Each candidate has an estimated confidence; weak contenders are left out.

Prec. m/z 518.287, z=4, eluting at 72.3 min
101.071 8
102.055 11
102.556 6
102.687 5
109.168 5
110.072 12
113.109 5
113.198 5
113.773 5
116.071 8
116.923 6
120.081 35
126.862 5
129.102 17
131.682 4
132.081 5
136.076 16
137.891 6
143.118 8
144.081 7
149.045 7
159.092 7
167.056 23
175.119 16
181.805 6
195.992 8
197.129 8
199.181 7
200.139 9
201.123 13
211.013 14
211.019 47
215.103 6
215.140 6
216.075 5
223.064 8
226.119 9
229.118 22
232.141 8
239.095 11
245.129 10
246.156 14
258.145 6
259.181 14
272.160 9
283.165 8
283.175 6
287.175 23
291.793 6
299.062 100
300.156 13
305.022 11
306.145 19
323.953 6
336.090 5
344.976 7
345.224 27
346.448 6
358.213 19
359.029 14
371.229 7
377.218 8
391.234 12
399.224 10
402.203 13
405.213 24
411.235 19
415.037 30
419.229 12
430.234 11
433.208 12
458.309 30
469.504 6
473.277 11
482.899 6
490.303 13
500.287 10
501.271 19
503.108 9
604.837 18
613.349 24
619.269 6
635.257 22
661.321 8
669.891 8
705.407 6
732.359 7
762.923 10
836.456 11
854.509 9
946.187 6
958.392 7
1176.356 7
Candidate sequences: {"IDAVFDALQDKGPEIIVAR": "99%"}
PTMs: none | Explained intensity: 29% | Source protein: Acetolactate synthase (alsS, Q04789) | Species: Bacillus subtilis | Precursor neutral mass: 2069.119 Da
Peaks accounted for: y1 = 175.119, y2 = 246.156, y3 = 345.224, y4 = 458.309, y8 = 854.509, y11²⁺ = 613.349, y12²⁺ = 669.891, y13²⁺ = 705.407, y14²⁺ = 762.923, y15²⁺ = 836.456, b2 = 229.118, b3 = 300.156, b4 = 399.224, b6 = 661.321, b7 = 732.359, y11-NH3²⁺ = 604.837, a2 = 201.123, a3 = 272.160, a4 = 371.229, int(KGP) = 283.175, int(DAVF) = 433.208, imm(Q) = 101.071, imm(E) = 102.055, imm(F) = 120.081

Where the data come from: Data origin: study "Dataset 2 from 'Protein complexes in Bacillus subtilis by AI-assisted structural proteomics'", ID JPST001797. The sample derives from Bacillus subtilis subsp. subtilis str. 168. Whole-cell crosslinking mass spectrometry maps protein-protein interactions in Bacillus subtilis. Cells were crosslinked in suspension with the cleavable crosslinker DSSO, lysed, and this dataset covers the cell debris (insoluble) proteome, digested, enriched and fractionated by strong cation exchange and peptide size exclusion chromatography. Interactions were used to validate AlphaFold-Multimer structural models. Digestion of the proteins employed trypsin. Spectra were acquired on Q Exactive HF.